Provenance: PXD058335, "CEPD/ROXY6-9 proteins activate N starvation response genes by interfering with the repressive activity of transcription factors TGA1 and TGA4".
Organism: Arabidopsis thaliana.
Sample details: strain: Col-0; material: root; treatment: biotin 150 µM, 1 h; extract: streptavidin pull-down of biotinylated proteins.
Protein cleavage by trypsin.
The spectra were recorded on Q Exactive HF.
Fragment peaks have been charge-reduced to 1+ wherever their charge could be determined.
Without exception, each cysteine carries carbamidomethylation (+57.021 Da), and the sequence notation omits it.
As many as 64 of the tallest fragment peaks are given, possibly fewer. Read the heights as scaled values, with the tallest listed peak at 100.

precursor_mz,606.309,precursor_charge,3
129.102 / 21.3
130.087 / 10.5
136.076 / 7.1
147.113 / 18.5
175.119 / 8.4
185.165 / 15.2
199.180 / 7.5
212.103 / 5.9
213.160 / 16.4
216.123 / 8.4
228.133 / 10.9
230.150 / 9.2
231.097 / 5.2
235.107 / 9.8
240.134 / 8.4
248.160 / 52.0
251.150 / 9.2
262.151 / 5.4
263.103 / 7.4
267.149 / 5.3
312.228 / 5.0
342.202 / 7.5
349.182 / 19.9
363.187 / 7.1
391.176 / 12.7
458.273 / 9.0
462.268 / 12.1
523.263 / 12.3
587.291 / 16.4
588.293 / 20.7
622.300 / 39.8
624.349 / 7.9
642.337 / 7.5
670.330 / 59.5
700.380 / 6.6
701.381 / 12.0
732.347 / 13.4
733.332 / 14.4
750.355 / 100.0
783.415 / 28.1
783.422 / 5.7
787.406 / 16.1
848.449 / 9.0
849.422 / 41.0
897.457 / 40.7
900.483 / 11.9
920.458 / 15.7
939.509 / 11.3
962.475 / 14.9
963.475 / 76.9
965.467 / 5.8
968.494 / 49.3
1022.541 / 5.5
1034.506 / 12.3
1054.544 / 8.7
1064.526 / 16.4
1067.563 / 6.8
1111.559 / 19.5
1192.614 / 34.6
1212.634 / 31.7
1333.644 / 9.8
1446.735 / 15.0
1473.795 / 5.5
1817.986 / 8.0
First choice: IHGGSAFLNAVQCISSR
Reliability: confident
Chemical formula: C77H125N25O24S
Calculated mass: 1815.9050 Da
Intensity explained: 45%
Cleavages seen: 12 of 16
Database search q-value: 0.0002
Precursor neutral mass: 1815.905 Da
Interpreted peaks:
129.102 / 21.3 [unassigned]
130.087 / 10.5 [unassigned]
136.076 / 7.1 [unassigned]
147.113 / 18.5 [unassigned]
175.119 / 8.4 [y1+]
185.165 / 15.2 [unassigned]
199.180 / 7.5 [unassigned]
212.103 / 5.9 [unassigned]
213.160 / 16.4 [unassigned]
216.123 / 8.4 [unassigned]
228.133 / 10.9 [int. LN]
230.150 / 9.2 [unassigned]
231.097 / 5.2 [unassigned]
235.107 / 9.8 [unassigned]
240.134 / 8.4 [unassigned]
248.160 / 52.0 [unassigned]
251.150 / 9.2 [b2+]
262.151 / 5.4 [y2+]
263.103 / 7.4 [unassigned]
267.149 / 5.3 [unassigned]
312.228 / 5.0 [unassigned]
342.202 / 7.5 [unassigned]
349.182 / 19.9 [y3+]
363.187 / 7.1 [unassigned]
391.176 / 12.7 [unassigned]
458.273 / 9.0 [unassigned]
462.268 / 12.1 [y4+]
523.263 / 12.3 [b6+]
587.291 / 16.4 [unassigned]
588.293 / 20.7 [unassigned]
622.300 / 39.8 [y5+]
624.349 / 7.9 [unassigned]
642.337 / 7.5 [a7+]
670.330 / 59.5 [b7+]
700.380 / 6.6 [unassigned]
701.381 / 12.0 [unassigned]
732.347 / 13.4 [y6-H2O+]
733.332 / 14.4 [y6-NH3+]
750.355 / 100.0 [y6+]
783.415 / 28.1 [b8+]
783.422 / 5.7 [unassigned]
787.406 / 16.1 [unassigned]
848.449 / 9.0 [unassigned]
849.422 / 41.0 [y7+]
897.457 / 40.7 [b9+]
900.483 / 11.9 [unassigned]
920.458 / 15.7 [y8+]
939.509 / 11.3 [unassigned]
962.475 / 14.9 [unassigned]
963.475 / 76.9 [unassigned]
965.467 / 5.8 [unassigned]
968.494 / 49.3 [b10+]
1022.541 / 5.5 [unassigned]
1034.506 / 12.3 [y9+]
1054.544 / 8.7 [unassigned]
1064.526 / 16.4 [unassigned]
1067.563 / 6.8 [b11+]
1111.559 / 19.5 [unassigned]
1192.614 / 34.6 [unassigned]
1212.634 / 31.7 [unassigned]
1333.644 / 9.8 [unassigned]
1446.735 / 15.0 [unassigned]
1473.795 / 5.5 [unassigned]
1817.986 / 8.0 [unassigned]